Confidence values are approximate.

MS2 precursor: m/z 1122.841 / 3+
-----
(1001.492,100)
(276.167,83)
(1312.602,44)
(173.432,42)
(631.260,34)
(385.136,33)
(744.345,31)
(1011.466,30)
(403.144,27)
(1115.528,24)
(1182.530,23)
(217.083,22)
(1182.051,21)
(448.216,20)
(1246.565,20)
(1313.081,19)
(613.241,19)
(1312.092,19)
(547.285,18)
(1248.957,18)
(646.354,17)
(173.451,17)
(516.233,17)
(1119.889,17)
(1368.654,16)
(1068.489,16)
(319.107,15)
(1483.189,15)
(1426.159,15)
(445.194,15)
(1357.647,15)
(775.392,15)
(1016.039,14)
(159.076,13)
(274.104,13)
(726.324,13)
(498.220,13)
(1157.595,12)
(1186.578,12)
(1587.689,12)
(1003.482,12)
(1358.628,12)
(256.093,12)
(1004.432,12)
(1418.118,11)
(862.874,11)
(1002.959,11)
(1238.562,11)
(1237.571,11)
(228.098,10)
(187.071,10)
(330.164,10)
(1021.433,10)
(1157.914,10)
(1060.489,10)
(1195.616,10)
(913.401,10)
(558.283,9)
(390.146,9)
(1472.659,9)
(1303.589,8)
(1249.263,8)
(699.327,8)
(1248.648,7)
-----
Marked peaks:
| m/z | ion |
|---|---|
| 276.167 | y2 +TR |
| 448.216 | y4 +GD |
| 547.285 | y5 +V |
| 646.354 | y6 +V |
| 775.392 | y7 +E |
| 1001.492 | y9 +PE |
| 1115.528 | y10 +N |
| 1186.578 | y11 +A |
| 1357.647 | y13 +GN |
| 1472.659 | y14 +D |
| 1587.689 | y15 +D |
| 862.874 | y16++ +H |
| 913.401 | y17++ +T |
| 1011.466 | y19++ +PV |
| 1068.489 | y20++ +N |
| 1182.051 | y22++ +VQ |
| 1246.565 | y23++ +E |
| 1312.092 | y24++ +M |
| 1368.654 | y25++ +L |
| 1426.159 | y26++ +D |
| 187.071 | b2 +N[Deamidated]A |
| 274.104 | b3 +S |
| 403.144 | b4 +E |
| 516.233 | b5 +L |
| 631.260 | b6 +D |
| 744.345 | b7 +L |
| 1004.432 | b9 +ME |
| 1002.959 | y19-NH3++ |
| 1237.571 | y23-H2O++ |
| 1303.589 | y24-NH3++ |
| 256.093 | b3-H2O |
| 385.136 | b4-H2O |
| 498.220 | b5-H2O |
| 613.241 | b6-H2O |
| 726.324 | b7-H2O |
| 159.076 | a2 |
| 217.083 | int SE |
| 445.194 | int SELD |
| 1312.602 | y24++ isotope |
Suggested sequence: N[Deamidated]ASELDLMEVQNPVTHDDGNANPEEVVGDTR
Assignment confidence: 99%
Modifications: deamidation on N1 | Elemental formula: C137H216N40O57S | Matched intensity: 71% | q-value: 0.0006 | Residues whose order the peaks leave open: N1-A2, V10-Q11, P13-V14, G19-N20, P23-E24, G28-D29, T30-R31

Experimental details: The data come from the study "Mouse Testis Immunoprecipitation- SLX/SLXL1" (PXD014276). Organism(s): Mus musculus. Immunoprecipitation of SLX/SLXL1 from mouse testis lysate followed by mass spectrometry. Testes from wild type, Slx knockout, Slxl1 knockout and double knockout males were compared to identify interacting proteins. Recorded for this sample: material: testis lysate; treatment: SLX/SLXL1 antibody immunoprecipitation. Digest: trypsin. Fragmentation was done with HCD.